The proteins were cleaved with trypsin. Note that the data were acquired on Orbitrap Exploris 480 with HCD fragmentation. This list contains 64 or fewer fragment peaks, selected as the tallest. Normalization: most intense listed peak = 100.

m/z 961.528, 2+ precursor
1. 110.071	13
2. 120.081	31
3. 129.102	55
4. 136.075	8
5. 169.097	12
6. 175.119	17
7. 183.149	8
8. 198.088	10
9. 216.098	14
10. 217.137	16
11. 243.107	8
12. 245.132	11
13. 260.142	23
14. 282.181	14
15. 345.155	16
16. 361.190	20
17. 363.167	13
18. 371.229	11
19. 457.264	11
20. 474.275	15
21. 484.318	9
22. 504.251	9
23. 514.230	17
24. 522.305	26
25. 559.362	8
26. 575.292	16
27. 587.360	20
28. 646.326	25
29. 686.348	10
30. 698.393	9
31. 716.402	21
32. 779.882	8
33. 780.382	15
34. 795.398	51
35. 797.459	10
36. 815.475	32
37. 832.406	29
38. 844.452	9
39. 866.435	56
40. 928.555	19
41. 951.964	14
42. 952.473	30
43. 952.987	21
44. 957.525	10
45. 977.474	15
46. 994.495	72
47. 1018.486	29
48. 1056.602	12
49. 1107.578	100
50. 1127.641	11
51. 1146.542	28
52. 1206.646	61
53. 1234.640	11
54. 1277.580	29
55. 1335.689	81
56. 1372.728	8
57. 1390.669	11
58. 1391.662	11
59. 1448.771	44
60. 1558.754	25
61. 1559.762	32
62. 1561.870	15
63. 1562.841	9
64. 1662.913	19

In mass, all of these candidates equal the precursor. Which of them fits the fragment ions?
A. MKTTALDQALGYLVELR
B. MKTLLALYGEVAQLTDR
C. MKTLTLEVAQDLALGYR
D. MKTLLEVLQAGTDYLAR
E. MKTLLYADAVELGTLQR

Answer: D (MKTLLEVLQAGTDYLAR). Tally of matched b and y ions: 5 for A, 9 for B, 8 for C, 20 for D and 9 for E.

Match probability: 99%
Labelled peaks: 136.075: immonium Y, 175.119: y1, 260.142: b2, 361.190: b3, 457.264: internal TLLE, 474.275: b4, 522.305: y4, 559.362: a5, 587.360: b5, 698.393: b6-H2O, 716.402: b6, 795.398: y7, 797.459: b7-H2O, 815.475: b7, 866.435: y8, 928.555: b8, 977.474: y9-NH3, 994.495: y9, 1056.602: b9, 1107.578: y10, 1127.641: b10, 1206.646: y11, 1335.689: y12, 1448.771: y13, 1561.870: y14, 1662.913: y15
Likely also present: QSFPALMQWWAAQNSR (2+), giving 216.098: b2, 363.167: b3, 504.251: y4, 575.292: y5, 646.326: y6, 832.406: y7, 1018.486: y8, 1146.542: y9, 1277.580: y10, 1390.669: y11, 1558.754: y13